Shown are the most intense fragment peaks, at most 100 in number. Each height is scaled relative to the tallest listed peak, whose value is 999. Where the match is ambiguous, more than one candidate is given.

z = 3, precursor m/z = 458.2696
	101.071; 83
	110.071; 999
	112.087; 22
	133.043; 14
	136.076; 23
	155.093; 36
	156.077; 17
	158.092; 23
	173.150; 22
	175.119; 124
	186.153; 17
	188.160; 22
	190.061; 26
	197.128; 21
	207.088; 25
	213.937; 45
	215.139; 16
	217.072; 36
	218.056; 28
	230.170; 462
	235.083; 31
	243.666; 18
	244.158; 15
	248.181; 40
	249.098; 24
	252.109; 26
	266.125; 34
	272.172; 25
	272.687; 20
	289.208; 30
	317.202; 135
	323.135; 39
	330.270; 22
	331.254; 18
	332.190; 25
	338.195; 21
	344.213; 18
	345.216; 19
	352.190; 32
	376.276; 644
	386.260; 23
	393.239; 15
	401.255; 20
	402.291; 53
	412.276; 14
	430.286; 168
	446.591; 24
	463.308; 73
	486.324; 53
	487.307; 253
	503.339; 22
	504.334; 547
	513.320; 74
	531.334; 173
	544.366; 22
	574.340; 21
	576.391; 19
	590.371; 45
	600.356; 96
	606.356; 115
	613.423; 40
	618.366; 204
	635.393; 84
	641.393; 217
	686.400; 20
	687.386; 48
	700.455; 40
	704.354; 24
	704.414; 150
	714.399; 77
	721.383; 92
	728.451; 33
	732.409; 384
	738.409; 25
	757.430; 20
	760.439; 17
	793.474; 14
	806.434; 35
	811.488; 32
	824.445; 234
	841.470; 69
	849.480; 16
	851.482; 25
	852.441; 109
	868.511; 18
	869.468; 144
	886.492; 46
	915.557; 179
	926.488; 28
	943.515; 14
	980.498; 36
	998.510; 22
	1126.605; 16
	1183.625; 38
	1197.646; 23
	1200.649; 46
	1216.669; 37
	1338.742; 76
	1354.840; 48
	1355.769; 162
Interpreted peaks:
376.276 y1
504.334 y2
641.393 y3
943.515 y6
317.202 b1
430.286 b2
531.334 b3
618.366 b4
732.409 b5
869.468 b6
486.324 y2-H2O
487.307 y2-NH3
244.158 y2-NH3^2
738.409 y4-NH3
926.488 y6-NH3
412.276 b2-H2O
513.320 b3-H2O
600.356 b4-H2O
714.399 b5-H2O
852.441 b6-NH3
980.498 b7-NH3
289.208 a1
402.291 a2
503.339 a3
590.371 a4
704.414 a5
841.470 a6
197.128 internal LT-H2O
215.139 internal LT
252.109 internal NH
266.125 internal HQ
101.071 imm(Q)
110.071 imm(H)
230.170 tag ion
Matches:
  [TMT6plex]-SLTSNHQK[TMT6plex]: 0.99
Modifications: a TMT 6/10/11-plex tag on the N-terminus and a TMT 6/10/11-plex tag on K8
Bond coverage: 7 of 7
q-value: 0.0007
Protein: Caveolae-associated protein 2 (CAVIN2, O95810)
Organism: Homo sapiens

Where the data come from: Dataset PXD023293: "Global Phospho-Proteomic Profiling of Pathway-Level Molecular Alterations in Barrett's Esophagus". This one is from Homo sapiens. Experimental condition: material: esophageal biopsy; multiplexed: Barrett's esophagus, paired adjacent normal and non-Barrett's control biopsies. Digestion of the proteins employed trypsin. Data acquired on Q Exactive HF-X. Fragment m/z values are singly charged equivalents where a charge could be assigned, and as recorded otherwise.